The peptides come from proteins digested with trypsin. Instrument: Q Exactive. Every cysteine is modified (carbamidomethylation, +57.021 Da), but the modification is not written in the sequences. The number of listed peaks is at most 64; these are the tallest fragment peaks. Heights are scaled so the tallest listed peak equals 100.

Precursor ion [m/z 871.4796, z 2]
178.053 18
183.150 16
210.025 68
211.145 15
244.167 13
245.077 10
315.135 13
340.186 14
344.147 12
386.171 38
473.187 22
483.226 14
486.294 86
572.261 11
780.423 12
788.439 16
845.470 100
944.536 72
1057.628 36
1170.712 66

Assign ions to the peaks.
244.167 -> y2, 245.077 -> int. DE, 344.147 -> b3, 473.187 -> b4, 572.261 -> b5, 780.423 -> b7-H2O, 788.439 -> y7, 845.470 -> y8, 944.536 -> y9, 1057.628 -> y10, 1170.712 -> y11

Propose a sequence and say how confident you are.
1. EVDEVLLVGGMTRVPK 99%

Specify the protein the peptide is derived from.
Heat shock 70 kDa protein 9, mitochondrial (HSP70-9, Q8GUM2), residues 377 to 392; number of other genes with the same peptide: 5.

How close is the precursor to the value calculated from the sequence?
The mass error is +0.1 ppm, as the calculated m/z is 871.4795.

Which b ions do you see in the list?
b3, b4 and b5.